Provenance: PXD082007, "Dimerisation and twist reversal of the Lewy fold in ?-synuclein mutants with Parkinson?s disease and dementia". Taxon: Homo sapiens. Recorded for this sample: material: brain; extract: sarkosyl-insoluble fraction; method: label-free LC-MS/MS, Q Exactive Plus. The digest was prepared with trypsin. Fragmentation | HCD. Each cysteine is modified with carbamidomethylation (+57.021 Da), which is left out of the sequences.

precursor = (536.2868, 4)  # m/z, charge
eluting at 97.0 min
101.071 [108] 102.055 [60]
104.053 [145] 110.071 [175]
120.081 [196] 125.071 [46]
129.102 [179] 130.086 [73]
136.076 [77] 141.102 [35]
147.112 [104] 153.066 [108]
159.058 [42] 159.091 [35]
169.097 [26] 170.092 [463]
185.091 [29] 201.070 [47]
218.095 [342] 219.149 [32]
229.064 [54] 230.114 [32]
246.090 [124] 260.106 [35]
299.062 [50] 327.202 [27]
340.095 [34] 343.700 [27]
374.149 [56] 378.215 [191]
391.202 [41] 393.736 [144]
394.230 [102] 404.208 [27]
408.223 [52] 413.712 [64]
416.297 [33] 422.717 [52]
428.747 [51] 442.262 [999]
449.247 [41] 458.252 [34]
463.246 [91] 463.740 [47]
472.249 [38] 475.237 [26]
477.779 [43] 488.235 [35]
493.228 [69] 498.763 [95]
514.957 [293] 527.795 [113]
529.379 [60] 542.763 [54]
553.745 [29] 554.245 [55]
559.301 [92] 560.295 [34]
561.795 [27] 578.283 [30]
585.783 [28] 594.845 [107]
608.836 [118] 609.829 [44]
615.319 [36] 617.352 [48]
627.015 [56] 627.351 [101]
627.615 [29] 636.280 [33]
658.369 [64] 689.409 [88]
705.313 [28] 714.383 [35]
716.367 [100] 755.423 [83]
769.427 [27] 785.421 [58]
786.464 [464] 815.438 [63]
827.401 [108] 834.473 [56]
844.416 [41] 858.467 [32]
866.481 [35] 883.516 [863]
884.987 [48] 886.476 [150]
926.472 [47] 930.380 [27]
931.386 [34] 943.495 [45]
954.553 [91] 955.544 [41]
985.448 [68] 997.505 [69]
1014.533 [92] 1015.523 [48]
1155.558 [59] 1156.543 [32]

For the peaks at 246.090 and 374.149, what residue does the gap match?
Subtraction gives 128.059, which matches the residue mass of glutamine (Q) (128.059).

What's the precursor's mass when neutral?
Neutral mass = 4 × (m/z − 1.00728) = 2141.118 Da.

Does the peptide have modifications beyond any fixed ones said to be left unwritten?
Nope.

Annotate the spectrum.
y1: 147.112
y3: 416.297
y4: 529.379
y5: 689.409
y6: 786.464
y6++: 393.736
y7: 883.516
y7++: 442.262
y8: 954.553
y8++: 477.779
y15++: 834.473
y16++: 884.987
y18++: 1014.533
b2: 246.090
b3: 374.149
b9++: 488.235
y1-H2O: 129.102
y1-NH3: 130.086
y7-NH3: 866.481
b2-NH3: 229.064
b11-H2O++: 585.783
a2: 218.095
int. AP-CO: 141.102
int. AP: 169.097
int. QT: 230.114
int. MQ: 260.106
imm Q: 101.071
imm M: 104.053

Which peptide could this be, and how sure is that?
NMQTSGRLSNVAPPCILRK (0.99)

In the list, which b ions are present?
b2, b3 and b9.

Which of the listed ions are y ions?
y1, y3, y4, y5, y6, y7, y8, y15, y16 and y18.